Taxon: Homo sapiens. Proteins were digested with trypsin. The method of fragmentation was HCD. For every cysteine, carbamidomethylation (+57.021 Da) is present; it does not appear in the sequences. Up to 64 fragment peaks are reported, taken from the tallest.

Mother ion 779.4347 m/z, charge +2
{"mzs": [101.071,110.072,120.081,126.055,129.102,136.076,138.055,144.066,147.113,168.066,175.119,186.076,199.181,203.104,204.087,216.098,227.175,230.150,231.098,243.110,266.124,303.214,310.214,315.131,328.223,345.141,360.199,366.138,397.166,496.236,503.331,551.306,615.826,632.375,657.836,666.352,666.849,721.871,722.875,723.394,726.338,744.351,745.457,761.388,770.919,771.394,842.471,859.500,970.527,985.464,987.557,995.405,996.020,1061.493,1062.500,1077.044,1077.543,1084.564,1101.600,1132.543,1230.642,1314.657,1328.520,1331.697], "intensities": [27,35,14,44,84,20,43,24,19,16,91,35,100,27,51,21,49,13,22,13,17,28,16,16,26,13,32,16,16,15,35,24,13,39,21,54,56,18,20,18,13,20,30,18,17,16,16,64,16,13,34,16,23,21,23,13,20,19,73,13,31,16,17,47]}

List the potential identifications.
LLTENQNLETVKR
Posterior probability: 99%
Alternatives: -

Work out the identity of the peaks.
101.071 (immonium Q) | 175.119 (y1) | 199.181 (a2) | 203.104 (int. TE-CO) | 227.175 (b2) | 231.098 (int. TE) | 243.110 (int. NQ) | 303.214 (y2) | 310.214 (b3-H2O) | 328.223 (b3) | 345.141 (int. TEN) | 503.331 (y4) | 551.306 (y9²⁺) | 615.826 (y10²⁺) | 632.375 (y5) | 657.836 (y11-NH3²⁺) | 666.352 (y11²⁺) | 666.849 (y11²⁺ 13C) | 745.457 (y6) | 770.919 (prec-NH3²⁺) | 842.471 (y7-NH3) | 859.500 (y7) | 970.527 (y8-NH3) | 987.557 (y8) | 1084.564 (y9-NH3) | 1101.600 (y9) | 1230.642 (y10) | 1314.657 (y11-NH3) | 1331.697 (y11)

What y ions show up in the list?
y1, y2, y4, y5, y6, y7, y8, y9, y10 and y11.

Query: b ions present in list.
b2 and b3.